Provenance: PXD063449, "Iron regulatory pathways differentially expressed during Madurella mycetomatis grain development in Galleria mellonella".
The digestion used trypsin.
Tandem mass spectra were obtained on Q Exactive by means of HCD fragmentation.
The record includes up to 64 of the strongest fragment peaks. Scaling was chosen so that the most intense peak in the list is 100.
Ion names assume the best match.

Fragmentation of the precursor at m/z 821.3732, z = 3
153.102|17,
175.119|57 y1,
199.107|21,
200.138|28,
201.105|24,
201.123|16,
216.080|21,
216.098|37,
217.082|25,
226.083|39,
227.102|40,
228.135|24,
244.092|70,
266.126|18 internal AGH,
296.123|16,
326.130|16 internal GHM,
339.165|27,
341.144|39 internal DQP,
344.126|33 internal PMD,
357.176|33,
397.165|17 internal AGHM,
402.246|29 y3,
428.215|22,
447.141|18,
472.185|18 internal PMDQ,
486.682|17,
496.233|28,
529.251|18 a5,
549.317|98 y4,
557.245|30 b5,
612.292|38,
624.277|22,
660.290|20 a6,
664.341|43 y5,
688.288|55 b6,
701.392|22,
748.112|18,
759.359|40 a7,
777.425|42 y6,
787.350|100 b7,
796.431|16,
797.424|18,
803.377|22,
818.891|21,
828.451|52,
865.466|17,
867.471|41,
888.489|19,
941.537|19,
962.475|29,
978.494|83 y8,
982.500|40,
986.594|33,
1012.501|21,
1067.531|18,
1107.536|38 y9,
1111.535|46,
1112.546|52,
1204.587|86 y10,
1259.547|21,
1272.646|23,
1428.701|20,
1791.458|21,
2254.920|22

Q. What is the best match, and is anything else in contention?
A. YQAGHMVPMDQPENSLDFLNR
Confidence: 90%